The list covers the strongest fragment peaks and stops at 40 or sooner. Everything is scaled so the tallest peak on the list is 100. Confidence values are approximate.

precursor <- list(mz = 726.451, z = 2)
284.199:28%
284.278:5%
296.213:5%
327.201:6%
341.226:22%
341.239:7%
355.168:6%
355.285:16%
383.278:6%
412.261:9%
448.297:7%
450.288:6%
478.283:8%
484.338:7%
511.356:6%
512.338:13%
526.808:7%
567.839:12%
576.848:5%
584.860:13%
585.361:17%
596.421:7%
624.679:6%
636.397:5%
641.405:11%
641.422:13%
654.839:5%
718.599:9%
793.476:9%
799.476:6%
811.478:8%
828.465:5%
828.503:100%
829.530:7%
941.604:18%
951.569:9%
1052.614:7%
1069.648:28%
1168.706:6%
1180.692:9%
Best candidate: VALVQIPSKVELR - strong, 90%
PTMs: none
Backbone bonds with an ion: 4 of 12
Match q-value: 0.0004
Order taken from the database: V1-A2, Q5-I6, P7-R13
Fragment assignments: 828.503 y7, 1069.648 y9, 1168.706 y10, 584.860 y10^2, 641.405 y11^2, 284.199 b3, 811.478 y7-17, 1052.614 y9-17, 526.808 y9-17^2, 412.261 int(ALVQ), 585.361 y10^2 M+1

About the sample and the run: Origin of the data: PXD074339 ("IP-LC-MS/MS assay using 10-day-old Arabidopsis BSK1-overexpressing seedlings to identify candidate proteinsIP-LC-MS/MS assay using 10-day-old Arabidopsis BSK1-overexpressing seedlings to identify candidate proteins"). Species of origin: Arabidopsis thaliana. Recorded for this sample: material: seedlings; time: 10 days; extract: anti-GFP immunoprecipitation. Proteins were cut into peptides with trypsin. Which instrument and fragmentation? timsTOF Pro and CID.